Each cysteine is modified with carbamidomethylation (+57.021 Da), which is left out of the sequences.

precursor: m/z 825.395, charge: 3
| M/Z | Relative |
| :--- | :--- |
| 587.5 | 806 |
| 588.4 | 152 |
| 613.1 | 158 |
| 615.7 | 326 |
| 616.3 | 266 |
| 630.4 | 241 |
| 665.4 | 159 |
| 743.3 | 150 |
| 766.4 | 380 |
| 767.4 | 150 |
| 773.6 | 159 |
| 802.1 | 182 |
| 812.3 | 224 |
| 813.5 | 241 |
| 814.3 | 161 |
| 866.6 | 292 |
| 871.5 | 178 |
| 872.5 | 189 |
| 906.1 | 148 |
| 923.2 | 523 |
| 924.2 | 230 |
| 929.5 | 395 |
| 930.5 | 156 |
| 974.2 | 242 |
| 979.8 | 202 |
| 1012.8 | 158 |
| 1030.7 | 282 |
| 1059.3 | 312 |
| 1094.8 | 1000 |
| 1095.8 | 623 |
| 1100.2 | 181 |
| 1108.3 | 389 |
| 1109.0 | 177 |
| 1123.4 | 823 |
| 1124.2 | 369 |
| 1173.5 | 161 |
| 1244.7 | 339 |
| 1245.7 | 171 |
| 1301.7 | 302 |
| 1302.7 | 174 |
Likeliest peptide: CVEQIIEKDEGPFYTHLGAGPN (99%)
Molecular formula: C109H164N28O36S
Explained intensity: 72%
Bond coverage: 15 of 21
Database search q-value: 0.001
Specificity: one end was not made by the enzyme
What each peak is:
| m/z | ion |
|---|---|
| 1094.8 | b19^2 |
| 1123.4 | b20^2 |
| 587.5 | y11^2 |
| 923.2 | y17^2 |
| 929.5 | y9 |
| 1108.3 | y20^2 |
| 766.4 | y8 |
| 1244.7 | b10 |
| 615.7 | y12^2 or y17^3 |
| 1059.3 | b18^2 |
| 1301.7 | b11 |
| 866.6 | y16^2 |
| 1030.7 | b17^2 |
| 974.2 | b16^2 |
| 630.4 | b5 |
| 979.8 | y18^2 |
| 872.5 | b7 |
| 802.1 | y15^2 |
| 1302.7 | b11 M+1 |
| 1245.7 | b10 M+1 |
| 1173.5 | y11 |
| 665.4 | y7 |
| 773.6 | b13^2 |
| 930.5 | y9 M+1 |
| 743.3 | b6 |
| 767.4 | y8 M+1 |

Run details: The sample was taken from Homo sapiens. TET2 band excised from SDS-PAGE gel, destained, in-gel digested; LC-MS/MS on LTQ Orbitrap Elite; searched in Proteome Discoverer for lysine acetylation, label-free quantification of peptide peak areas. The digest was prepared with trypsin. Note that the data were acquired on LTQ Orbitrap Elite with CID fragmentation. Low-resolution MS/MS; allow 0.5 m/z on fragment masses.